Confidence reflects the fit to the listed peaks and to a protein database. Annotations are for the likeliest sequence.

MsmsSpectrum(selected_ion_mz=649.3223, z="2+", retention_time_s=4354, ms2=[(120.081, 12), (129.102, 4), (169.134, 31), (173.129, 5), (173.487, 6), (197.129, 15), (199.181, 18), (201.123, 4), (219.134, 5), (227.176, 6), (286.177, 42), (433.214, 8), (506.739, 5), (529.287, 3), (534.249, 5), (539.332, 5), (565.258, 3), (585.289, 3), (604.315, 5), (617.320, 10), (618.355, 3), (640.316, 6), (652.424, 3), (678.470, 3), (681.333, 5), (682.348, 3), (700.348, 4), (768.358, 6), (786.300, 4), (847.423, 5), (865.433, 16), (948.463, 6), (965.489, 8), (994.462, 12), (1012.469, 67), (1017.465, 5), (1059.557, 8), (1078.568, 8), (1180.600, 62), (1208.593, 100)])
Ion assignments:
- y3 +PVA, 286.177
- y4 +M(+15.99), 433.214
- y6 +TF, 681.333
- y7 +S, 768.358
- b2 +LL, 227.176
- b6, 617.320
- b8 +TF, 865.433
- b9 +M(+15.99), 1012.469
- b11 +PV, 1208.593
- b7-H2O, 700.348
- b8-H2O, 847.423
- b9-H2O, 994.462
- a2, 199.181
- a11, 1180.600
- p-H2O(2+), 640.316
- internal PV-CO, 169.134
- internal LS-CO, 173.129
- internal PV, 197.129
- internal LS, 201.123
- Imm-F, 120.081
Top candidate: LLSSESTFM(+15.99)PVA
Reliability: 99%
Runners-up: none close
Mods: oxidation on M9
Mass error: +2.2 ppm
Matched intensity: 82%
Bonds covered: 6 of 11
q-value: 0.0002
Protein match: Centrosomal protein of 97 kDa (CEP97, Q8IW35)
Taxon: Homo sapiens
Residues whose order the peaks leave open: S3-E5, T7-F8, P10-V11

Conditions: The material is from Homo sapiens. Sample conditions: run type: fraction series; strain: SK-N-MC expressing HLA-A*02:01; material: cells; health: Ewing sarcoma; treatment: untreated; extract: HLA class I peptides (bb7.2 immunoprecipitation); fraction: 4. The experiment did not involve protease digestion of the sample. The mass spectrometer used for acquisition was Orbitrap Fusion.